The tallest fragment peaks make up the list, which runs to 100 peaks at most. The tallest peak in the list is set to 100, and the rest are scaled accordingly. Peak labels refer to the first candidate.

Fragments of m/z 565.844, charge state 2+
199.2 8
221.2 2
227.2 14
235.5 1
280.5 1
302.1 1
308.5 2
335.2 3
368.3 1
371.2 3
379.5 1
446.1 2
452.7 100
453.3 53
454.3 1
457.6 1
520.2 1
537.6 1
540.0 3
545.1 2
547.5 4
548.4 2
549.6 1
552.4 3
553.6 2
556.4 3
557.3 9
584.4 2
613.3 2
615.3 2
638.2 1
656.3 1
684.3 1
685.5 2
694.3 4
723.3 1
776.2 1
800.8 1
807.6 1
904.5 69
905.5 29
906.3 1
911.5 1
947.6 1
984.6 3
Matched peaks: 446.1 -> y4, 547.5 -> y5, 694.3 -> y6, 904.5 -> y8, 452.7 -> y8++, 227.2 -> b2, 584.4 -> b5, 685.5 -> b6, 984.6 -> b9, 199.2 -> a2, 556.4 -> a5, 905.5 -> y8 isotope
Call: ILPLFTEAVK (near certain, 99%)
Formula: C55H91N11O14
Intensity explained: 68%
Bonds covered: 5 of 9
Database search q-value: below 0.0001
From protein: Electron transfer flavoprotein subunit alpha (B2M23_01170, A0A0U3GD27)
Location: 321-330
Protein's organism: Eubacterium limosum
Measured neutral mass: 1129.673 Da
Order not fixed by the main ion series: P3-L4, E7-V9

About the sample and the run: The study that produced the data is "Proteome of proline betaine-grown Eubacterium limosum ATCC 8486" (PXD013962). Sample origin: Eubacterium limosum. The proteins had been digested by trypsin. Instrument: Orbitrap Fusion. Fragment tolerance: 0.5 m/z.